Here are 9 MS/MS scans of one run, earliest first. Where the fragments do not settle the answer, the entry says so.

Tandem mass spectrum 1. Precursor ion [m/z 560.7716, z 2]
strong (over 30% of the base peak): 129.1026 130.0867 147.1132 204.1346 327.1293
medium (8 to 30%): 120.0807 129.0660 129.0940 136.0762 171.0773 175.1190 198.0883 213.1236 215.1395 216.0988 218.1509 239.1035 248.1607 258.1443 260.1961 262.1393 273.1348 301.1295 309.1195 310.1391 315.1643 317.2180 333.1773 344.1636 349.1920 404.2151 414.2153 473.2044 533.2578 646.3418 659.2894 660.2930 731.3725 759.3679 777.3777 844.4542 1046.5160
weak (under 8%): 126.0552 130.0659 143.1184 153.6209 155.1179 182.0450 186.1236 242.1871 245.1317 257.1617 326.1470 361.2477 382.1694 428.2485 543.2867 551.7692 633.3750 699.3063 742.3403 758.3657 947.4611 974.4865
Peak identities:
129.1026  y1-H2O
130.0867  y1-NH3
147.1132  y1
186.1236  y2-H2O
198.0883  b2-H2O
204.1346  y2
216.0988  b2
315.1643  y3-H2O
326.1470  b3-H2O
327.1293  b3-NH3
333.1773  y3
404.2151  y4
533.2578  y5
551.7692  parent-H2O++
646.3418  y6
759.3679  y7-H2O
777.3777  y7
Proposed sequence: QSQMLEAEGK, 99%
Theoretical neutral mass: 1119.5230 Da
Error: +5.0 ppm
Intensity explained: 46%
Observed mass: 1119.529 Da
Order taken from the database: Q1-S2

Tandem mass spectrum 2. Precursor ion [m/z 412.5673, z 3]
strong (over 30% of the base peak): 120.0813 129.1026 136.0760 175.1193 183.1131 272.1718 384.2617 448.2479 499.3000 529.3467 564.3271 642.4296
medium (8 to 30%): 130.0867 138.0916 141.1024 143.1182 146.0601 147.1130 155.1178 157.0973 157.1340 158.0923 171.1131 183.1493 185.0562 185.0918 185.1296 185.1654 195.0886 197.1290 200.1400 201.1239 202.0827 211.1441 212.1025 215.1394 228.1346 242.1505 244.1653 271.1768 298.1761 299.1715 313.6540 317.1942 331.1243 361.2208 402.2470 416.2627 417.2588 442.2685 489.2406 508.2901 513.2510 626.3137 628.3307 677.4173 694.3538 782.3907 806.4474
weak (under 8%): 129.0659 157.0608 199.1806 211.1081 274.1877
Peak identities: none
Proposed sequence: unassigned
Observed mass: 1234.680 Da

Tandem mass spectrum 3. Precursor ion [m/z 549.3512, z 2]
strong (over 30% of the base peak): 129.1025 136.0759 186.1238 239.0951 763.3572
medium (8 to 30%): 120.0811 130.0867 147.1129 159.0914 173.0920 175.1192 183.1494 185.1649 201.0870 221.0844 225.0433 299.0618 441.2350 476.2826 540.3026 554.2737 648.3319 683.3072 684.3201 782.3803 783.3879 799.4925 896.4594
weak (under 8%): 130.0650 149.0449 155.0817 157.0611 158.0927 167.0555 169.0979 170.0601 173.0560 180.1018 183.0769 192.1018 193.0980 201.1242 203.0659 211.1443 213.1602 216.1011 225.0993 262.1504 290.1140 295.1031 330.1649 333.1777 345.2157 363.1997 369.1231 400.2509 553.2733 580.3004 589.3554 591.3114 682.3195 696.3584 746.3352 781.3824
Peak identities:
129.1025  y1-H2O
130.0867  y1-NH3
147.1129  y1
400.2509  y7++
589.3554  y5
799.4925  y7
Proposed sequence: IGKPITEVIK, 60%
Observed mass: 1096.688 Da

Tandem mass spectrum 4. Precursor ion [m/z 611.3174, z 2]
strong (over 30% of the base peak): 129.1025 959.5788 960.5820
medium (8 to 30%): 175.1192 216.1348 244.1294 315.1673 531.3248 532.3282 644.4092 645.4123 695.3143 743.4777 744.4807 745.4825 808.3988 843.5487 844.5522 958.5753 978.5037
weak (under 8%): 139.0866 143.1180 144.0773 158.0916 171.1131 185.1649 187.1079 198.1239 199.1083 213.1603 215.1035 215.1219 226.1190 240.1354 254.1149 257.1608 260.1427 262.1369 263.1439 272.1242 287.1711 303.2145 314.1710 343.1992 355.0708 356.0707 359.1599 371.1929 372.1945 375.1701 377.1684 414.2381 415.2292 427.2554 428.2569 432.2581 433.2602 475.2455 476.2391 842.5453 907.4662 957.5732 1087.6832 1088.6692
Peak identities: none
Proposed sequence: no peptide assigned
Observed mass: 1220.620 Da

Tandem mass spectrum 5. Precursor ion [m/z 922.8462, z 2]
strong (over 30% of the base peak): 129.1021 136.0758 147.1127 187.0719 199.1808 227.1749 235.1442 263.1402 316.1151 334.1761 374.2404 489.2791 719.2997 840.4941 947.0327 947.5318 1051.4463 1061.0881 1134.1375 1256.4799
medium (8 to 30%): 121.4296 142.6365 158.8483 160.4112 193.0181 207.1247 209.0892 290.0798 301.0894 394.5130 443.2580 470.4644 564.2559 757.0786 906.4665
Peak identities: none
Proposed sequence: unassigned
Observed mass: 1843.678 Da

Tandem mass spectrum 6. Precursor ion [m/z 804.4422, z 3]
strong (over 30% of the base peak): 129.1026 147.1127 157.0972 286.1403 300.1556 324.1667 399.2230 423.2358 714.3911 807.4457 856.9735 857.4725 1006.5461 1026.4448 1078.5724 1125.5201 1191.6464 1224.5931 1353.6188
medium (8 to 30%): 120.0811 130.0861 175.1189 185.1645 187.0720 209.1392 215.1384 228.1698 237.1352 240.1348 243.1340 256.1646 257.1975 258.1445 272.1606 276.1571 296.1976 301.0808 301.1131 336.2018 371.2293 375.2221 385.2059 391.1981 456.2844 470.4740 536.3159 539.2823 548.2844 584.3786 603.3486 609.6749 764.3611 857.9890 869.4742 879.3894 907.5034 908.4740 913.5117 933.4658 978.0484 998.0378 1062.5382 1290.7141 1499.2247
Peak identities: none
Proposed sequence: unidentified
Observed mass: 2410.305 Da

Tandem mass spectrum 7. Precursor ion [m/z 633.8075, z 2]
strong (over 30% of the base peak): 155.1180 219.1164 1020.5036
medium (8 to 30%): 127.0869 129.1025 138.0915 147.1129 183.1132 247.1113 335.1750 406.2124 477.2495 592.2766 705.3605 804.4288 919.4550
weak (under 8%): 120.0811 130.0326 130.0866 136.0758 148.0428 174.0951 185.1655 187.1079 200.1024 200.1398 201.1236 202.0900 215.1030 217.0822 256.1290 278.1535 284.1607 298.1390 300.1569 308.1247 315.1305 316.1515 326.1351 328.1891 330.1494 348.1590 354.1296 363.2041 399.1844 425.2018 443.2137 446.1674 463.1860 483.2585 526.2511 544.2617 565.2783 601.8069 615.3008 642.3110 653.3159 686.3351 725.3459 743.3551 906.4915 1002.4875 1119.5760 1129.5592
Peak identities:
129.1025  y1-H2O
130.0866  y1-NH3
147.1129  y1
183.1132  b2-CH4SO
219.1164  a2
247.1113  b2
298.1390  b3-CH4SO
316.1515  internal-DSL
601.8069  parent-CH4SO++
705.3605  y6
1002.4875  y9-H2O
1020.5036  y9
1119.5760  y10
Proposed sequence: M[+15.9949]VDSLEAMLNK, 50%
Observed mass: 1265.600 Da

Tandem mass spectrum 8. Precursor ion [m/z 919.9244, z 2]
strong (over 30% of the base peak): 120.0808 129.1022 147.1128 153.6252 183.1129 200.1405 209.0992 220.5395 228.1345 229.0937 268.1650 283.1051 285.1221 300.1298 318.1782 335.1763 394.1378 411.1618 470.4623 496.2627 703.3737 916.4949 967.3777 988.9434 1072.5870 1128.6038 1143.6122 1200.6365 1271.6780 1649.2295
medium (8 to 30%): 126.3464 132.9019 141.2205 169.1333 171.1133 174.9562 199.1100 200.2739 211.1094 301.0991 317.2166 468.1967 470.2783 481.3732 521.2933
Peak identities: none
Proposed sequence: unassigned
Observed mass: 1837.834 Da

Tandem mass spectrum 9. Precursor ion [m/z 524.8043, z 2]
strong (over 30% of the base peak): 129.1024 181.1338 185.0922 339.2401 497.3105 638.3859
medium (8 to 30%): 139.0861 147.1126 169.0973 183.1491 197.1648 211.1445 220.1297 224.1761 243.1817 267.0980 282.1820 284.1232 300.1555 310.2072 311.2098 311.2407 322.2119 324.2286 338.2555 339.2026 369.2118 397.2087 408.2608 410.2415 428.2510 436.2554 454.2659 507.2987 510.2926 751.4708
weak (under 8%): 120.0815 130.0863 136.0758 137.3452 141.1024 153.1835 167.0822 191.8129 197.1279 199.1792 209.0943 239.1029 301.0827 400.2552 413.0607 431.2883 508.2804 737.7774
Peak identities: none
Proposed sequence: no confident match
Observed mass: 1047.594 Da

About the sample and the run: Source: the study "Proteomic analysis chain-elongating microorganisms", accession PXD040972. Digestion was done with trypsin. MS/MS on Q Exactive, fragmentation by HCD.